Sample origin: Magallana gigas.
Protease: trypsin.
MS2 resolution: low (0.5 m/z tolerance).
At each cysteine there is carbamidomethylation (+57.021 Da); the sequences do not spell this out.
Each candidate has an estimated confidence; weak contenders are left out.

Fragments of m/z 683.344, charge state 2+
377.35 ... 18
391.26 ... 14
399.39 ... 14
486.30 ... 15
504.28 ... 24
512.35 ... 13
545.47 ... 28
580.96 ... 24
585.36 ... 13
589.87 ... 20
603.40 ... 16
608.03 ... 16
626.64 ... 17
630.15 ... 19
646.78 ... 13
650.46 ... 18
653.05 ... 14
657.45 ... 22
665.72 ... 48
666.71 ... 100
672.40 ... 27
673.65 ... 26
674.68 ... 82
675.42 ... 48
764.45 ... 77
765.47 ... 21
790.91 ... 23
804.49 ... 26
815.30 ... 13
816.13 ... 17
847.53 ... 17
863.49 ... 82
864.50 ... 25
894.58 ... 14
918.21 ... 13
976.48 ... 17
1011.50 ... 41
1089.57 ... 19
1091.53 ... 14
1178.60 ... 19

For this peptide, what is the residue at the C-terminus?
Arginine, written R.

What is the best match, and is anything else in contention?
IYDGLEYLHSR
Chance of being right: 0.99

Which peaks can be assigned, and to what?
399.39	y3
512.35	y4
545.47	y9(2+)
657.45	y5-H2O
674.68	prec-H2O(2+)
675.42	y5
804.49	y6
1089.57	y9

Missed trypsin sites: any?
No missed sites.

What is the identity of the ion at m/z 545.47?
At m/z 545.47: y9(2+), corresponding to the last 9 residues (DGLEYLHSR), charge 2+.

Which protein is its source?
Outer dynein arm-docking complex subunit 4 (A0A8W8L5T0), residues 234 to 244 (other genes whose proteins hold it: 1).